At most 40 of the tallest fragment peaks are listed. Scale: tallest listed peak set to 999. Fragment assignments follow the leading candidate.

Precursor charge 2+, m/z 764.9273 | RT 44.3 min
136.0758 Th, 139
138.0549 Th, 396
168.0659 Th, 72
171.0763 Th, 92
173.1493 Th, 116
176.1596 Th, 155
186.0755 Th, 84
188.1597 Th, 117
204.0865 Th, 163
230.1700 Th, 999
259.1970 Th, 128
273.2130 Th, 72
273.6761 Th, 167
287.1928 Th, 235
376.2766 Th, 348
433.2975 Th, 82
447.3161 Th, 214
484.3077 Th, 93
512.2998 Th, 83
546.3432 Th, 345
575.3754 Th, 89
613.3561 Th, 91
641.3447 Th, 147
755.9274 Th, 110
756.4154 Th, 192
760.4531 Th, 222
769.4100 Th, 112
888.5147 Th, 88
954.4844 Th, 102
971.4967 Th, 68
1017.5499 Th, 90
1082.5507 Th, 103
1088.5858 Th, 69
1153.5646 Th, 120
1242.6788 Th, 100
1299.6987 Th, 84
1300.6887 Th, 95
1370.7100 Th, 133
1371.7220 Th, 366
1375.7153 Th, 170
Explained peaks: 376.2766 y1; 447.3161 y2; 575.3754 y3; 760.4531 y5; 888.5147 y6; 1017.5499 y7; 1088.5858 y8; 1242.6788 y10; 287.1928 b1; 512.2998 b4; 641.3447 b5; 769.4100 b6; 954.4844 b8; 1082.5507 b9; 1153.5646 b10; 259.1970 a1; 484.3077 a4; 613.3561 a5; 755.9274 parent-18(2+); 756.4154 parent-17(2+); 230.1700 tag ion
Putative peptide: [TMT6plex]-GPGAEQGQQAK[TMT6plex], probability 99%
Molecular formula: C59[13C]8H111N17[15N]2O21 | Theoretical neutral mass: 1527.8411 Da | Cleavages seen: 8 of 10 | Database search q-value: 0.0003 | Measured neutral mass: 1527.840 Da

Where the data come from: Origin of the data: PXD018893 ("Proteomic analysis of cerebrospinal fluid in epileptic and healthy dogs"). The analysed material came from Canis lupus familiaris. The sample: material: cerebrospinal fluid. Proteolysis: trypsin. MS/MS acquired on Q Exactive Plus.